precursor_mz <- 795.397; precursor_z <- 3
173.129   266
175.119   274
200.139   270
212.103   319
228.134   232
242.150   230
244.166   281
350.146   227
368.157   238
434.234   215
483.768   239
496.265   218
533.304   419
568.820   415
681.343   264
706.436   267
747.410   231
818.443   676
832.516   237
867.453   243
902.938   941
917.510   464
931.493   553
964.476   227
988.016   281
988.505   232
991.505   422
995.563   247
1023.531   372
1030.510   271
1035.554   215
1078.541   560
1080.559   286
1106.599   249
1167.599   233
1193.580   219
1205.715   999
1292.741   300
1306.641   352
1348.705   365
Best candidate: RGIGGIFFDDLDSPSKEEVFR
Reliability: high
Close rivals: none
PTMs: none
Molecular formula: C107H162N28O34
Backbone bonds with an ion: 5 of 20
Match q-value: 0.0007
From protein: Oxygen-dependent coproporphyrinogen-III oxidase, mitochondrial (CPOX, P36551)
Protein positions: 332-352
Organism: Homo sapiens
Stretches of unproven order: R1-D10, P14-F20
Annotated peaks: y1 175.119, y8++ 496.265, y10 1193.580, b10 1078.541, b12 1306.641

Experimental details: Sample origin: Homo sapiens. Flag immunoprecipitation-mass spectrometry was used to find proteins that interact with CDK4, seeking deubiquitinases that control CDK4 stability. HEK-293T cells were transfected with Flag-tagged CDK4 or an empty Flag vector and the anti-Flag pull-downs were compared. Recorded for this sample: strain: HEK-293T; material: cells; genotype: Flag-CDK4 overexpression; treatment: anti-Flag immunoprecipitation; time: 48 h after transfection; extract: Flag M2-agarose pull-down, SDS-PAGE. Digestion protease: trypsin. Data were collected with HCD fragmentation on Orbitrap Fusion Lumos.